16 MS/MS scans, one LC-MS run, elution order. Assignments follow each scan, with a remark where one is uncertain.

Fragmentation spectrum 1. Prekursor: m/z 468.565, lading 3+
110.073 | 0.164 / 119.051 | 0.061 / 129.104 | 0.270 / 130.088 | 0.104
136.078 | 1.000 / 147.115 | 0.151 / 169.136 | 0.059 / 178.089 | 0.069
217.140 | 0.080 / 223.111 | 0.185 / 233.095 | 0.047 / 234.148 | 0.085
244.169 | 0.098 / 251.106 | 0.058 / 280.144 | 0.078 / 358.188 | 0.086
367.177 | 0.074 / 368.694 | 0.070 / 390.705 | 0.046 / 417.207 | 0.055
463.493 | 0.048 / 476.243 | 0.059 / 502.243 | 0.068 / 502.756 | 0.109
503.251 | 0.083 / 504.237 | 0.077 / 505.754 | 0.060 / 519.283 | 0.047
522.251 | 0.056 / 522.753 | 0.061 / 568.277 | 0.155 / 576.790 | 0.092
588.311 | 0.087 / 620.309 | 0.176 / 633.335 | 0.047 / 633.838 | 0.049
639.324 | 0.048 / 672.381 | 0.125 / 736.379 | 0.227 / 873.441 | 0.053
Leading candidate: YSAAHHPFTM(+15.99)PK at M+1 (very high)
Mods: oxidation on M10
Bond coverage: 8 of 11
Protein match: Aspartate--tRNA ligase (aspS, A0A7Z8CXB2)
Peak identities: imm H = 110.073 | y1-H2O = 129.104 | y1-NH3 = 130.088 | imm Y = 136.078 | y1 = 147.115 | a2 = 223.111 | b2-H2O = 233.095 | y2 = 244.169 | b2 = 251.106 | internal AAH = 280.144 | internal SAAH = 367.177 | y6++ = 368.694 | internal AAHH = 417.207 | y8++ = 505.754 | y10-NH3++ = 568.277 | y10++ = 576.790 | y11-CH4SO++ = 588.311 | y11++ = 620.309 | y5 = 639.324 | y6-CH4SO = 672.381 | y6 = 736.379 | y7 = 873.441

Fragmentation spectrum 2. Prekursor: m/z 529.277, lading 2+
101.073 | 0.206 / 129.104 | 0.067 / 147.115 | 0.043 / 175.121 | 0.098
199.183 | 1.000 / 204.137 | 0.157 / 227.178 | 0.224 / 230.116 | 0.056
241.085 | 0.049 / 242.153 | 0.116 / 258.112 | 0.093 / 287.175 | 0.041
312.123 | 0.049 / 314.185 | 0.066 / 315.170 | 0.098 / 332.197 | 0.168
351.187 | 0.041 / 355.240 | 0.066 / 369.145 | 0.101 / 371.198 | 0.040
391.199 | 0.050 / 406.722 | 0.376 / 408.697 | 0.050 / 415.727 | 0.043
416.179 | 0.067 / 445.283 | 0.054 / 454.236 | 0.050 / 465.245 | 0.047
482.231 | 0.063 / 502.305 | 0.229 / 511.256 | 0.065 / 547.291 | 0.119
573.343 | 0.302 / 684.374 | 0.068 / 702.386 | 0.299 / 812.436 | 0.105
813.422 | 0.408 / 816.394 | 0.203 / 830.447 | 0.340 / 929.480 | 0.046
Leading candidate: GALDT(-18.01)AGVTDR (low); alternatively GALD(-18.01)TAGVTDR (very low)
The doubt is over which residue is modified.
Peak identities under the best match: a2 = 101.073 | y1 = 175.121 | b3 = 242.153 | y7++ = 351.187 | y3 = 391.199 | y8++ = 408.697 | y9++ = 465.245 | b6 = 511.256 | y5 = 547.291 | y8 = 816.394 | y9 = 929.480

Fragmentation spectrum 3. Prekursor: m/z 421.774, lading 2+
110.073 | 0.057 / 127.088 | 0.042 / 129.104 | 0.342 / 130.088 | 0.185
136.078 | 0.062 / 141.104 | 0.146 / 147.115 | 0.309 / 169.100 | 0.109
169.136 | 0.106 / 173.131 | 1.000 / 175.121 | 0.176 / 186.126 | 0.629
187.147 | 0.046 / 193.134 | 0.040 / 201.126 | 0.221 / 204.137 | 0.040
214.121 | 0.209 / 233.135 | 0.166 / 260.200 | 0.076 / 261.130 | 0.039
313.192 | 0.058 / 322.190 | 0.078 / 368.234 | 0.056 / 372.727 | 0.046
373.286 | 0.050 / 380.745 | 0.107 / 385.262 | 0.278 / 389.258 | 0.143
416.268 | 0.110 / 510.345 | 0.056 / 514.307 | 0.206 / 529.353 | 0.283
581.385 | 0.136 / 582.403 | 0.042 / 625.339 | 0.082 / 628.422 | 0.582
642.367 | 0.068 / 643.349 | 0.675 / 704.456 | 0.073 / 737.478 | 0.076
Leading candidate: NVVIIQR at M+1 (high)
Mods: none
Bond coverage: 4 of 6
Peak identities: y1 = 175.121 | a2 = 186.126 | b2 = 214.121 | b3 = 313.192 | y3 = 416.268 | y4 = 529.353 | y5 = 628.422

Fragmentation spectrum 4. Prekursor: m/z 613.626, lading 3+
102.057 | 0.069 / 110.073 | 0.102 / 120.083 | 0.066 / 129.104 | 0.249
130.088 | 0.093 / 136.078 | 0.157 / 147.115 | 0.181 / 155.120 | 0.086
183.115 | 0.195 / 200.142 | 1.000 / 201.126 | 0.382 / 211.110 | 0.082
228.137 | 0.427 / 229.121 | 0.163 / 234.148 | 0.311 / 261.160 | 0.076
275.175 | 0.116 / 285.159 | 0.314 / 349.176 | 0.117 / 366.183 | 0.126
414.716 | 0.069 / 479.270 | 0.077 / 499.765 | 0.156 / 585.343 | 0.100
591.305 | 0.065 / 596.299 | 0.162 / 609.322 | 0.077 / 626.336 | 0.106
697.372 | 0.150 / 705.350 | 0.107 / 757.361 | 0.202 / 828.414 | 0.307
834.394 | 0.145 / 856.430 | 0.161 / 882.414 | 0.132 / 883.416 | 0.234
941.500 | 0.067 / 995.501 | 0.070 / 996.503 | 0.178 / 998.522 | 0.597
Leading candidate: IDHLYDVM(+15.99)ENEIDSK at M+2 (very high)
Mods: oxidation on M8
Bond coverage: 11 of 14
Protein match: Septation ring formation regulator EzrA (ezrA, A0AAW8RAJ8)
Peak identities: imm E = 102.057 | imm H = 110.073 | y1-H2O = 129.104 | y1-NH3 = 130.088 | imm Y = 136.078 | y1 = 147.115 | a2 = 201.126 | b2-H2O = 211.110 | b2 = 229.121 | y2 = 234.148 | y3 = 349.176 | b3 = 366.183 | b4 = 479.270 | y5 = 591.305 | y6 = 705.350 | b6 = 757.361 | y7 = 834.394 | b7 = 856.430

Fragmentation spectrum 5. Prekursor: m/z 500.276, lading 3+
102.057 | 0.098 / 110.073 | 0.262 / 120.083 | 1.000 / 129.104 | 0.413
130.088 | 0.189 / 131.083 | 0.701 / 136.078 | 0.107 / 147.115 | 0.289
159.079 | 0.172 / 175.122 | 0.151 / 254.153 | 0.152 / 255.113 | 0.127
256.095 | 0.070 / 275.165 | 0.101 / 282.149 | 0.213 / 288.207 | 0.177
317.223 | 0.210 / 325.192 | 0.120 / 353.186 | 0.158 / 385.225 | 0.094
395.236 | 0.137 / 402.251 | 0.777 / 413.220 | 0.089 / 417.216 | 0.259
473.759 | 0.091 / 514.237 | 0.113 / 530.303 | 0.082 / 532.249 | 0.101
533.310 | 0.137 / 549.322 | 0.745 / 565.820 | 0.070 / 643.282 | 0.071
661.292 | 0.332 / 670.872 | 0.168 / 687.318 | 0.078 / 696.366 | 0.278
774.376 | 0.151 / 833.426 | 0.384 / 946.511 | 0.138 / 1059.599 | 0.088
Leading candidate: SAN(-17.03)IALIHYTDGIK (moderate)
Peak identities: imm H = 110.073 | y1-H2O = 129.104 | y1-NH3 = 130.088 | a2 = 131.083 | imm Y = 136.078 | y1 = 147.115 | b2 = 159.079 | b3 = 256.095 | internal AN(-17.03)I = 282.149 | y3 = 317.223 | internal AN(-17.03)IA = 353.186 | internal N(-17.03)IAL = 395.236 | y7++ = 417.216 | y8++ = 473.759 | y9++ = 530.303 | y10++ = 565.820 | y12++ = 670.872 | y6 = 696.366 | y7 = 833.426 | y8 = 946.511 | y9 = 1059.599

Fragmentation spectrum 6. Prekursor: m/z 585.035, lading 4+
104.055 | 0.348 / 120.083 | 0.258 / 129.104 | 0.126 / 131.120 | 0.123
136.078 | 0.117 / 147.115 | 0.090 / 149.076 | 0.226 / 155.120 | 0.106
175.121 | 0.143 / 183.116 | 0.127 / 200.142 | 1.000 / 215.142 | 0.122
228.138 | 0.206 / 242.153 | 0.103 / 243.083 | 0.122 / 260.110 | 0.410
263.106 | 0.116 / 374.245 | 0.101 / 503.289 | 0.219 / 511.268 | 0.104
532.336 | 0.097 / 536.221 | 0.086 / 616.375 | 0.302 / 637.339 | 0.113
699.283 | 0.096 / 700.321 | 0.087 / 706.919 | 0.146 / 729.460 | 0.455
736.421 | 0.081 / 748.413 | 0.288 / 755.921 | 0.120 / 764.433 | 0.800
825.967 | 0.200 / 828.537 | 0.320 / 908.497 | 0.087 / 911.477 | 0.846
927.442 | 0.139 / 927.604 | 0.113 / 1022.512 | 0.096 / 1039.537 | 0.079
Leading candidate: LQELFDVQHEKN(+0.98)GVYDMDR (very low)
Peak identities: imm M = 104.055 | imm F = 120.083 | imm Y = 136.078 | y1 = 175.121 | b2 = 242.153 | y4 = 536.221 | y5 = 699.283

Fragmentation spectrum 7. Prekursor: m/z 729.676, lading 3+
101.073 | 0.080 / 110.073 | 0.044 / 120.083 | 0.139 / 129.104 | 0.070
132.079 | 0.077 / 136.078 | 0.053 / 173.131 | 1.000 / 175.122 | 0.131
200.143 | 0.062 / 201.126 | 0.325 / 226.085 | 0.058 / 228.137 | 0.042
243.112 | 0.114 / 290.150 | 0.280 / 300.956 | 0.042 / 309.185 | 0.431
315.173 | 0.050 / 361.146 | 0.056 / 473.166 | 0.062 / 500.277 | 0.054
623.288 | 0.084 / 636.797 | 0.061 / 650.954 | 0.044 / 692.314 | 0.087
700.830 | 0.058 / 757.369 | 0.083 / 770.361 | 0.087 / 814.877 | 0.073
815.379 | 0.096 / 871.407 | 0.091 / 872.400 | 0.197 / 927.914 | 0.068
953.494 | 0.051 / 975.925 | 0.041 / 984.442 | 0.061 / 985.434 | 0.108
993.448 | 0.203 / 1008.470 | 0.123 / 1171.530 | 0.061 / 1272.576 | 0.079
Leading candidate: TVNQDDIQTYHTFFADDR at M+1 (very high)
Mods: none
Bond coverage: 14 of 17
Peak identities: imm Q = 101.073 | imm H = 110.073 | imm F = 120.083 | imm Y = 136.078 | a2 = 173.131 | y1 = 175.122 | b2 = 201.126 | internal NQ = 243.112 | y2 = 290.150 | b3 = 315.173 | internal NQDD = 473.166 | y5 = 623.288 | y10++ = 636.797 | y11-NH3++ = 692.314 | y11++ = 700.830 | y12++ = 757.369 | y6 = 770.361 | y13++ = 814.877 | y13++ M+1 = 815.379 | y7 = 871.407 | y14++ = 872.400 | y15-NH3++ = 927.914 | y16-H2O++ = 984.442 | y16++ = 993.448 | y8 = 1008.470 | y9 = 1171.530 | y10 = 1272.576

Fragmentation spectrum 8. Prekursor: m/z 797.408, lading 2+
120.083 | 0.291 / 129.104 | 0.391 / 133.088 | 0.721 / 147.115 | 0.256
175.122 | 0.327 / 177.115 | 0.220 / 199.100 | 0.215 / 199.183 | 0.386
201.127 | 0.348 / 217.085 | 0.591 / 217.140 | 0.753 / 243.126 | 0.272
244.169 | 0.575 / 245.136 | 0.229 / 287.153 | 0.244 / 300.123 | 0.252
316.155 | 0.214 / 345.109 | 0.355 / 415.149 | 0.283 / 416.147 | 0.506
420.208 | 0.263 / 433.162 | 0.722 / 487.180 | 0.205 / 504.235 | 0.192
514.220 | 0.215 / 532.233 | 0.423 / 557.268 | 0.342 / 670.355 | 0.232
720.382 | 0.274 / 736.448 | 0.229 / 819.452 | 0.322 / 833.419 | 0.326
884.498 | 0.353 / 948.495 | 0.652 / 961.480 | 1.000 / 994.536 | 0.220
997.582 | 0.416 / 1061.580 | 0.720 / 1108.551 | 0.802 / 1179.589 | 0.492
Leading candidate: DTTDVIEVM(+15.99)EAVVR at M+1 (very high)
Mods: oxidation on M9
Bond coverage: 7 of 13
Peak identities: y1 = 175.122 | b2 = 217.085 | b3-H2O = 300.123 | internal TDV = 316.155 | b4-H2O = 415.149 | b4 = 433.162 | a5 = 504.235 | b5-H2O = 514.220 | b5 = 532.233 | y6 = 720.382 | y7 = 819.452 | y8-CH4SO = 884.498 | y8 = 948.495 | y9-CH4SO = 997.582 | y9 = 1061.580

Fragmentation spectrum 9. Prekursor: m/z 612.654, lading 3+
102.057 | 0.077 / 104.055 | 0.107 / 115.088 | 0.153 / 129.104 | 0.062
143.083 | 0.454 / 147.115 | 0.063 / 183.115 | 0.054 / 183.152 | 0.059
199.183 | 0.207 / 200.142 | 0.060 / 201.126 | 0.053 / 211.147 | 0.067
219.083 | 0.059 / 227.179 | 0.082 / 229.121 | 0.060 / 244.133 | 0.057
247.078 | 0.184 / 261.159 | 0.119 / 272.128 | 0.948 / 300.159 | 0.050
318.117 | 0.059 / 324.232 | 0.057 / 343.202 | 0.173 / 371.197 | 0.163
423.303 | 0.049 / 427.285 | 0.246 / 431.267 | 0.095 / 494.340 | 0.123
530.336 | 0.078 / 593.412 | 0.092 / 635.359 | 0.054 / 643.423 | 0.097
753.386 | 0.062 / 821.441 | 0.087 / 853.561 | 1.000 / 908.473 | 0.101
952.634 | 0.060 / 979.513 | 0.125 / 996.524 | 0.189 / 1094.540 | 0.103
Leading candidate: AYLHLLDEQN(+0.98)GGYLTK (low)
Peak identities: y1-H2O = 129.104 | y1 = 147.115 | y7 = 753.386

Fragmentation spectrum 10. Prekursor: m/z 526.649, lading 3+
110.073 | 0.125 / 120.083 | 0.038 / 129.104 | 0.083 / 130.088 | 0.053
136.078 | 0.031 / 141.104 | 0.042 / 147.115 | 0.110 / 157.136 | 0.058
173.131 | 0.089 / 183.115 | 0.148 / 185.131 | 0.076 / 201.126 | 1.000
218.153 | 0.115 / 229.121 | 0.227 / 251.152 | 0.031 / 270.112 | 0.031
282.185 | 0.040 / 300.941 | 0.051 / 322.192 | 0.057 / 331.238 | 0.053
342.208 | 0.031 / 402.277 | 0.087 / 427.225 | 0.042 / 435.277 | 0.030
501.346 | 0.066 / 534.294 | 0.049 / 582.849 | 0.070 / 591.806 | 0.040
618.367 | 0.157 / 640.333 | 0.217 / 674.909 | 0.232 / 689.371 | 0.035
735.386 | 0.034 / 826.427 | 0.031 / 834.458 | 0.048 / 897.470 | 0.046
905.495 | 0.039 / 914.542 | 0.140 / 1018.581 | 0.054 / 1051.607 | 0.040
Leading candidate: DLIALHGNELVALAK at M+1 (very high)
Mods: none
Bond coverage: 11 of 14
Peak identities: imm H = 110.073 | y1-H2O = 129.104 | y1-NH3 = 130.088 | y1 = 147.115 | internal IA-CO = 157.136 | internal IA = 185.131 | a2 = 201.126 | y2 = 218.153 | b2 = 229.121 | internal LH = 251.152 | internal ALH = 322.192 | y3 = 331.238 | b3 = 342.208 | y4 = 402.277 | internal IALH = 435.277 | y5 = 501.346 | y11++ = 582.849 | y12++ = 618.367 | y13++ = 674.909 | b8 = 834.458 | y9 = 914.542 | y10 = 1051.607

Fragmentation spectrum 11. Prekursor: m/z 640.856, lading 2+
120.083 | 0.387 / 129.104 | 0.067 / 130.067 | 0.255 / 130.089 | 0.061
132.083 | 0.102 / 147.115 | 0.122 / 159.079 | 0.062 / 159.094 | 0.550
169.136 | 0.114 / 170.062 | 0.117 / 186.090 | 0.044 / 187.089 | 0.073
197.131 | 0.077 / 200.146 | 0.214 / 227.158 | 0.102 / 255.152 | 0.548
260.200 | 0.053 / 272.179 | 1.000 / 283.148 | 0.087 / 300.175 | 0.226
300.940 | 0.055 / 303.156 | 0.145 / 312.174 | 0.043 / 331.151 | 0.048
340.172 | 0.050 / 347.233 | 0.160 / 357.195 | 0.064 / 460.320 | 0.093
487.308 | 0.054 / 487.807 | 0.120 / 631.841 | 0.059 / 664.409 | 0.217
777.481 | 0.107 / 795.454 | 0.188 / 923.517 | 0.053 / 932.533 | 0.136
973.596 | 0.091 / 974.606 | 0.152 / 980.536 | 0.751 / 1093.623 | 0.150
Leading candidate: WLGQMGFLSIK at M+1 (very high)
Mods: none
Bond coverage: 9 of 10
Protein match: Dephospho-CoA kinase (coaE, A0AAW8R8W3)
Peak identities: imm F = 120.083 | y1-H2O = 129.104 | y1-NH3 = 130.089 | y1 = 147.115 | imm W = 159.094 | internal GQ = 186.090 | y2 = 260.200 | a2 = 272.179 | b2 = 300.175 | y3 = 347.233 | b3 = 357.195 | y4 = 460.320 | parent-NH3++ = 631.841 | y6 = 664.409 | y7 = 795.454 | y8 = 923.517 | y9 = 980.536 | y10 = 1093.623

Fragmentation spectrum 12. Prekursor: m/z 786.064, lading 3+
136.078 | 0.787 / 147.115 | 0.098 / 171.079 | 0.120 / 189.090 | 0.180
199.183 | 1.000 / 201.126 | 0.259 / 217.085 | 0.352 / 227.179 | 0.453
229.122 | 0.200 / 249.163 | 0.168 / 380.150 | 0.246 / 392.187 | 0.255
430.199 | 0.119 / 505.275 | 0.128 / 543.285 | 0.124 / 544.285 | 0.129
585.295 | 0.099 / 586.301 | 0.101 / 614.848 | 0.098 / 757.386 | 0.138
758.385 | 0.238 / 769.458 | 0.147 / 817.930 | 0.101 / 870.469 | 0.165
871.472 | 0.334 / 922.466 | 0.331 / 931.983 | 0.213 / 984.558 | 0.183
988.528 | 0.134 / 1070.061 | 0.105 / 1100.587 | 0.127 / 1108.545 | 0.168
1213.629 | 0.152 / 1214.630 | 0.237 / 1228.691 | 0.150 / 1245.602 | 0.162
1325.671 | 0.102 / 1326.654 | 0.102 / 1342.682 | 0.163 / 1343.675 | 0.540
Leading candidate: TDYLDLYLIHWPSEGYLEK at M+1 (high)
Mods: none
Bond coverage: 8 of 18
Peak identities: imm Y = 136.078 | y1 = 147.115 | a2 = 189.090 | b2 = 217.085 | b3 = 380.150 | internal DYL = 392.187 | internal YLDL = 505.275 | y13++ = 817.930 | y8 = 922.466 | y15++ = 931.983 | y16++ = 988.528 | y17++ = 1070.061 | y9 = 1108.545 | y10 = 1245.602

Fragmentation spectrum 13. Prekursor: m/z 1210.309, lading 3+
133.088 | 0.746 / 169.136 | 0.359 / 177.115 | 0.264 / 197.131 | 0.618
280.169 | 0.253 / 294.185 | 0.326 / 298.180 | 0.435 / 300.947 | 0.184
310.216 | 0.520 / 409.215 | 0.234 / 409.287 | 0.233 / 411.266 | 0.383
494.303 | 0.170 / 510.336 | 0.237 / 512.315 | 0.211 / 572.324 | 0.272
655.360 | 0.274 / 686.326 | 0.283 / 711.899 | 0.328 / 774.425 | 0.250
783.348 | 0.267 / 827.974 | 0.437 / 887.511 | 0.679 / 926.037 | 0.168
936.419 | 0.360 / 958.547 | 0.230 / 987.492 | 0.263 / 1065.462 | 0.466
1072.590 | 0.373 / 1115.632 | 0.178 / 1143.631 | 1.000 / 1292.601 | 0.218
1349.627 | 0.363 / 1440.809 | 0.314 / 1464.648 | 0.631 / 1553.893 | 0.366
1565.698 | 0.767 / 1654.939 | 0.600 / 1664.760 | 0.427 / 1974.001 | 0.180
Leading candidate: IDREFLIANAPSIITPVIVTN(+0.98)GNIESYNYDFK at M+1 (high)
Mods: deamidation on N21
Bond coverage: 19 of 31
Protein match: PTS sugar transporter subunit IIABC (CKN69_02750, A0A2R8A4A2)
Peak identities: internal PV-CO = 169.136 | internal PV = 197.131 | internal PSI-H2O = 280.169 | y2 = 294.185 | internal PSI = 298.180 | internal PVI = 310.216 | y3 = 409.215 | internal PVIV = 409.287 | internal PSII = 411.266 | internal PVIVT = 510.336 | internal PSIIT = 512.315 | b10++ = 572.324 | b12-H2O++ = 655.360 | y5 = 686.326 | b13-H2O++ = 711.899 | b6 = 774.425 | y13++ = 783.348 | b15++ = 827.974 | b7 = 887.511 | b17++ = 926.037 | y7 = 936.419 | b8 = 958.547 | y17++ = 987.492 | y8 = 1065.462 | b9 = 1072.590 | a10 = 1115.632 | b10 = 1143.631 | y10 = 1292.601 | y11 = 1349.627 | b13 = 1440.809 | y12 = 1464.648 | b14 = 1553.893 | y13 = 1565.698 | b15 = 1654.939 | y14 = 1664.760 | y17 = 1974.001

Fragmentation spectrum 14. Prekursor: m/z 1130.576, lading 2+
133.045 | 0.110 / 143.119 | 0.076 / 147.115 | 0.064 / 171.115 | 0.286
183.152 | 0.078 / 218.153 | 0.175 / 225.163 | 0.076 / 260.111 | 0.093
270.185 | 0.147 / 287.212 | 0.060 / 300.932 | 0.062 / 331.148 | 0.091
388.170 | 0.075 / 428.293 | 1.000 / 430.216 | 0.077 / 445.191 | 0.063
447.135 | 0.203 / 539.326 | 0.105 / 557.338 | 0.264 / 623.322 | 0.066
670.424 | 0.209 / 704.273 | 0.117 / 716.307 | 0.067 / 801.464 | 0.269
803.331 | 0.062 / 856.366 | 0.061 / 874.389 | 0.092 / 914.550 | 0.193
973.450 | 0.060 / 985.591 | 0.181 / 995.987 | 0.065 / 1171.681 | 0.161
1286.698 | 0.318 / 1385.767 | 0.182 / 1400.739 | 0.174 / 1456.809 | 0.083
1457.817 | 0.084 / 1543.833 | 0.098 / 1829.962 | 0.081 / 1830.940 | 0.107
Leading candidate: VAVC(+57.02)GGGDSAVDWALMLEPIAK at M+1 (very high)
Mods: carbamidomethylation on C4
Bond coverage: 16 of 21
Peak identities: imm C(cam) = 133.045 | a2 = 143.119 | y1 = 147.115 | b2 = 171.115 | y2 = 218.153 | internal VC(+57.02) = 260.111 | b3 = 270.185 | internal AVC(+57.02) = 331.148 | internal AVC(+57.02)G = 388.170 | y4 = 428.293 | b4 = 430.216 | y5-H2O = 539.326 | y5 = 557.338 | y6 = 670.424 | b8 = 716.307 | y7 = 801.464 | b10-H2O = 856.366 | b10 = 874.389 | y8 = 914.550 | b11 = 973.450 | y9 = 985.591 | y10 = 1171.681 | y11 = 1286.698 | y12 = 1385.767 | y13 = 1456.809 | y13 M+1 = 1457.817 | y14 = 1543.833

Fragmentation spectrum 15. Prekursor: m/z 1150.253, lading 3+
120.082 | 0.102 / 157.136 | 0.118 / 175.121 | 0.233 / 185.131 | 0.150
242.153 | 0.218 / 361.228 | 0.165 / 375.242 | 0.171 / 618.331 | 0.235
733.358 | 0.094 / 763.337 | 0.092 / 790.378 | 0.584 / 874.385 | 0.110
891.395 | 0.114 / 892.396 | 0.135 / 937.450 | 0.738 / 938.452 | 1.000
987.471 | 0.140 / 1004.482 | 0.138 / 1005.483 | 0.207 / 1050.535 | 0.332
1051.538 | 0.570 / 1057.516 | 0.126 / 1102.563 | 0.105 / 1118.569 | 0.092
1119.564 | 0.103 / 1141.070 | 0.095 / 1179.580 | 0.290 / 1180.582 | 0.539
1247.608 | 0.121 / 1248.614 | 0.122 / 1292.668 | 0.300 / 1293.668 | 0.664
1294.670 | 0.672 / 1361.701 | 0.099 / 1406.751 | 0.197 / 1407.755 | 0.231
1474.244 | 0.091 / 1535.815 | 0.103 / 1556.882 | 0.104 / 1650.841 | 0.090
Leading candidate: unassigned

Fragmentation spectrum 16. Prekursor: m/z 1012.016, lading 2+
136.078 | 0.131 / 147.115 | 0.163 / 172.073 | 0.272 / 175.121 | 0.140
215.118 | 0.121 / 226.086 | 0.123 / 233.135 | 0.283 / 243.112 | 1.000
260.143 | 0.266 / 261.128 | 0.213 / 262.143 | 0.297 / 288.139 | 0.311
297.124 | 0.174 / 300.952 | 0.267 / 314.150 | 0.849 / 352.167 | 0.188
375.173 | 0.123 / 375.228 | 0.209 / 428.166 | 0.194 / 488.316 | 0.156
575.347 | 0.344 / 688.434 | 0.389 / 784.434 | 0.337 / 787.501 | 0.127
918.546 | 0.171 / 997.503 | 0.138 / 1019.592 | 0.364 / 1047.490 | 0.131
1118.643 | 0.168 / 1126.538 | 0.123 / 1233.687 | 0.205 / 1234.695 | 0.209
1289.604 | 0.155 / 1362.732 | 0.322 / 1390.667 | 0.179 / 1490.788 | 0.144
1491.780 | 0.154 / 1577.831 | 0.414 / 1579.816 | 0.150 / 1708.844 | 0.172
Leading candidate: NGAAMSQEDVTMVLSLIDK at M+1 (very high)
Mods: none
Bond coverage: 16 of 18
Protein match: Heptaprenyl diphosphate synthase (CKN69_00745, A0A2R7ZYA5)
Peak identities: y1 = 147.115 | b2 = 172.073 | a3 = 215.118 | b3-NH3 = 226.086 | b3 = 243.112 | y2 = 262.143 | b4-NH3 = 297.124 | b4 = 314.150 | y3 = 375.228 | b5-NH3 = 428.166 | y4 = 488.316 | y5 = 575.347 | y6 = 688.434 | y7 = 787.501 | y8 = 918.546 | y9 = 1019.592 | y11 = 1233.687 | y11 M+1 = 1234.695 | y12 = 1362.732 | y13 = 1490.788 | y13 M+1 = 1491.780 | y14 = 1577.831

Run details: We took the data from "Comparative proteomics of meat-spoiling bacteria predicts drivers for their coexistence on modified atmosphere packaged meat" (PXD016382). Digestion of the proteins employed trypsin. MS2 spectra: HCD, acquired on Q Exactive HF-X.